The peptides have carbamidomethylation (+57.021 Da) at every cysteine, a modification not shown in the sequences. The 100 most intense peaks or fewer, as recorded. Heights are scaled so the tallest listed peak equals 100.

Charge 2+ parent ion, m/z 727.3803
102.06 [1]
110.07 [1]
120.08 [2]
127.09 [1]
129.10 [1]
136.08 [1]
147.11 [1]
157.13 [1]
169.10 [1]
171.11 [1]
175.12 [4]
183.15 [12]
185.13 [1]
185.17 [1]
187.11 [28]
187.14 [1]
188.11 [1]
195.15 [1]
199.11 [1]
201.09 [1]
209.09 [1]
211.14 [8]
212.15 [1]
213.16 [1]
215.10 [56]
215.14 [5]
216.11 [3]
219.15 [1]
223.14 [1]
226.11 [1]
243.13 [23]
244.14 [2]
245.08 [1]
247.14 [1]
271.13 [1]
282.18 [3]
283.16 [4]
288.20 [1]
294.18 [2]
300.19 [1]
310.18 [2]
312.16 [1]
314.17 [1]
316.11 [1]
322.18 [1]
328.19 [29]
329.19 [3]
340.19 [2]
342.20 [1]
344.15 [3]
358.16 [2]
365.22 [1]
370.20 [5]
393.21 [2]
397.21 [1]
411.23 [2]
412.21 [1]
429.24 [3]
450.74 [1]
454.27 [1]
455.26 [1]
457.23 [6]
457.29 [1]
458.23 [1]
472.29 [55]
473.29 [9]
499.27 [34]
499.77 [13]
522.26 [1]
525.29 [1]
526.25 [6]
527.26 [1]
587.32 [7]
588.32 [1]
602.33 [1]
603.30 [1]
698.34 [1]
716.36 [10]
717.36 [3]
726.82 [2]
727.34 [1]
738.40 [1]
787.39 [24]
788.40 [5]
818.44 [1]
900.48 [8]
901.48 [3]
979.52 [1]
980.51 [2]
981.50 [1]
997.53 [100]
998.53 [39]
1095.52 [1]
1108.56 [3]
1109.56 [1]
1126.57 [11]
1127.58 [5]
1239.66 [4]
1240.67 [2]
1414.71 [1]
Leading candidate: DVLQ(deam)PLAEDPSLR (0.99)
Molecular formula: C63H104N16O23; Theoretical neutral mass: 1452.7460 Da; Intensity explained: 93%; Precursor neutral mass: 1452.746 Da; Order not shown by the fragments: D1-V2, P10-S11
Fragment annotation:
  175.12 y1
  288.20 y2
  472.29 y4
  587.32 y5
  716.36 y6
  787.39 y7
  900.48 y8
  450.74 y8^2
  997.53 y9
  499.27 y9^2
  1126.57 y10
  1239.66 y11
  215.10 b2
  328.19 b3
  457.23 b4
  738.40 b7
  454.27 y4-H2O
  455.26 y4-NH3
  698.34 y6-H2O
  979.52 y9-H2O
  980.51 y9-NH3
  1108.56 y10-H2O
  310.18 b3-H2O
  187.11 a2
  300.19 a3
  157.13 int(LA-CO)
  183.15 int(PL-CO)
  185.13 int(LA)
  185.17 int(VL-CO)
  201.09 int(AE)
  211.14 int(PL)
  213.16 int(VL)
  215.14 int(LQ(deam)-CO)
  243.13 int(LQ(deam))
  245.08 int(ED)
  282.18 int(PLA)
  314.17 int(LAE)
  316.11 int(AED)
  340.19 int(LQ(deam)P)
  342.20 int(VLQ(deam))
  411.23 int(Q(deam)PLA)
  526.25 int(PLAED)
  102.06 imm. E
  188.11 a2 13C
  212.15 int(PL) 13C
  216.11 b2 13C
  244.14 int(LQ(deam)) 13C
  329.19 b3 13C
  458.23 b4 13C
  473.29 y4 13C
  499.77 y9^2 13C
  527.26 int(PLAED) 13C
  588.32 y5 13C
  717.36 y6 13C
  788.40 y7 13C
  901.48 y8 13C
  998.53 y9 13C
  1109.56 y10-H2O 13C
  1127.58 y10 13C
  1240.67 y11 13C

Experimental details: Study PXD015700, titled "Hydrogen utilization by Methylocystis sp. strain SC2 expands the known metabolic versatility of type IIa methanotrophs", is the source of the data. Taxon: Methylocystis hydrogenophila. Protease used: trypsin. Mass spectrometer used: Q Exactive.